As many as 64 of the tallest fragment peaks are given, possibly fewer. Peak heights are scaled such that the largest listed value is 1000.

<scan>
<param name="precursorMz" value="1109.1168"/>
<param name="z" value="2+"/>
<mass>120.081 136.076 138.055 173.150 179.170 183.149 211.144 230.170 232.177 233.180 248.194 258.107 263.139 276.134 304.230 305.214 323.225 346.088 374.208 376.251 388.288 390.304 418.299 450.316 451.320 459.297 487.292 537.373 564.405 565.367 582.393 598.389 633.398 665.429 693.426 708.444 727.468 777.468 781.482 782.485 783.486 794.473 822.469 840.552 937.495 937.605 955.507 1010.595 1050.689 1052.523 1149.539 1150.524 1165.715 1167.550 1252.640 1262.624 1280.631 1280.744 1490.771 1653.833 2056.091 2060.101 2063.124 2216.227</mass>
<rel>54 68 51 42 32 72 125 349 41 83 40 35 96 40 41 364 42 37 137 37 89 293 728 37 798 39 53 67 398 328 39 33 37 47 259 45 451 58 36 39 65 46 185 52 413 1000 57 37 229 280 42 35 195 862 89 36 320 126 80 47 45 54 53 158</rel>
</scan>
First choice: [+304.2071]-LFQEDN[+0.9840]DIPLYLK[+304.2071] 99%
Calculated monoisotopic mass: 2216.2226 Da
Backbone bonds with an ion: 12 of 12
From protein: Cytochrome c oxidase subunit 7A1, mitochondrial (COX7A1, P24310)
Position in protein: 32-44
Organism: Homo sapiens
Measured neutral mass: 2216.219 Da
Order not fixed by the main ion series: none
Ion assignments: 120.081 -> immonium F; 136.076 -> immonium Y; 183.149 -> IP-CO internal; 211.144 -> IP internal; 258.107 -> QE internal; 276.134 -> FQ internal; 305.214 -> tag ion; 346.088 -> DN[+0.9840]D internal; 374.208 -> PLY internal; 390.304 -> a1; 418.299 -> b1; 451.320 -> y1; 487.292 -> IPLY internal; 537.373 -> a2; 564.405 -> y2; 565.367 -> b2; 665.429 -> a3; 693.426 -> b3; 727.468 -> y3; 794.473 -> a4; 822.469 -> b4; 840.552 -> y4; 937.495 -> b5; 937.605 -> y5; 1050.689 -> y6; 1052.523 -> b6; 1149.539 -> b7-H2O; 1150.524 -> b7-NH3; 1165.715 -> y7; 1167.550 -> b7; 1252.640 -> a8; 1262.624 -> b8-H2O; 1280.631 -> b8; 1280.744 -> y8; 1490.771 -> b10; 1653.833 -> b11

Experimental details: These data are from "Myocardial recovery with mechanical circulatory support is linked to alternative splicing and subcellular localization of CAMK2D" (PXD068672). In terms of species, the sample is from Homo sapiens. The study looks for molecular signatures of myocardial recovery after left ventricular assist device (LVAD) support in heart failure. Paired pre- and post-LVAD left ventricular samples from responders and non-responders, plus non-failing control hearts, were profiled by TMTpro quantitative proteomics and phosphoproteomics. Recorded for this sample: material: left ventricular myocardium. Peptides were generated by digestion with trypsin. For these measurements the instrument was Q Exactive HF-X. Fragments with a clear isotope pattern were recalculated as singly charged ions.